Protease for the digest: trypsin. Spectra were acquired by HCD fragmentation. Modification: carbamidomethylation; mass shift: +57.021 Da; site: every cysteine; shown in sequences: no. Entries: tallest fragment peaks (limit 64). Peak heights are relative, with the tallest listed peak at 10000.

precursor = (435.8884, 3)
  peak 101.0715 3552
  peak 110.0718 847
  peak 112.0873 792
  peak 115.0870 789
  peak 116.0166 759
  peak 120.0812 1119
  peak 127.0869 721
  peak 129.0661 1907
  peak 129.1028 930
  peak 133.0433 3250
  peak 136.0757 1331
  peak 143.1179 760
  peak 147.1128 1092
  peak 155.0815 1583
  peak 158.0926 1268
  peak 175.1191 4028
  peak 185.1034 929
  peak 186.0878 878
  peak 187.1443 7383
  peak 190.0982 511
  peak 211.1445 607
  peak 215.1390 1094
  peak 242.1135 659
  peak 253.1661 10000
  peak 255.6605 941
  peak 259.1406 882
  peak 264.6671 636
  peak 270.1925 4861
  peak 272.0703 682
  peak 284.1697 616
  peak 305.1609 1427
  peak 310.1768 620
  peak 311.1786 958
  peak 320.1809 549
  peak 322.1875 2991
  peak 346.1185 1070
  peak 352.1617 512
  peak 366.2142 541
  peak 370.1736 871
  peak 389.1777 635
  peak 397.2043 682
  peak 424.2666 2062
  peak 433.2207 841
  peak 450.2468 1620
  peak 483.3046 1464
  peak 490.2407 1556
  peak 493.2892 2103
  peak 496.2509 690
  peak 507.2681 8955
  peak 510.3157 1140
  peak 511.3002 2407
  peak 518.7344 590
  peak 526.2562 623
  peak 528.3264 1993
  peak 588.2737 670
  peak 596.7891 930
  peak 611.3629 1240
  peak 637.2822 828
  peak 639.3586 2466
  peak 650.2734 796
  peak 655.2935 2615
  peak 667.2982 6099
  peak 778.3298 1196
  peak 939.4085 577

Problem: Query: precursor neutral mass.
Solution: The calculation (m/z − 1.00728) × 3 returns 1304.643 Da.

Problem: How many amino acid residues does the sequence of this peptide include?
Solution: Number of residues: 11.

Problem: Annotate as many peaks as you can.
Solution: 101.0715 (imm. Q) | 112.0873 (imm. R-NH3) | 120.0812 (imm. F) | 127.0869 (b2-NH3++) | 133.0433 (imm. C(cam)) | 155.0815 (PG internal) | 158.0926 (y1-NH3+) | 175.1191 (y1+) | 186.0878 (GQ internal) | 242.1135 (PGS internal) | 253.1661 (b2-NH3+) | 270.1925 (b2+) | 305.1609 (y2-NH3+) | 311.1786 (b6-H2O++) | 320.1809 (b6++) | 322.1875 (y2+) | 346.1185 (QCG internal) | 370.1736 (PGSQ internal) | 424.2666 (b4+) | 433.2207 (y3-NH3+) | 450.2468 (y3+) | 483.3046 (a5+) | 490.2407 (y4-NH3+) | 493.2892 (b5-H2O+) | 507.2681 (y4+) | 511.3002 (b5+) | 518.7344 (y9++) | 588.2737 (y10-NH3++) | 596.7891 (y10++) | 611.3629 (a6+) | 639.3586 (b6+) | 650.2734 (y5-NH3+) | 667.2982 (y5+) | 778.3298 (y6-NH3+) | 939.4085 (y8+)

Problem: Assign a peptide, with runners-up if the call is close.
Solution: IRPGSQCGQFR
Chance of being right: 99%

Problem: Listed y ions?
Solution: y1, y2, y3, y4, y5, y8, y9 and y10.

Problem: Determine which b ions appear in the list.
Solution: b2, b4, b5 and b6.

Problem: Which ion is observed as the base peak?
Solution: m/z: 253.1661 | Ion: b2-NH3+ | Description: the first 2 residues (IR), charge 1+ after loss of ammonia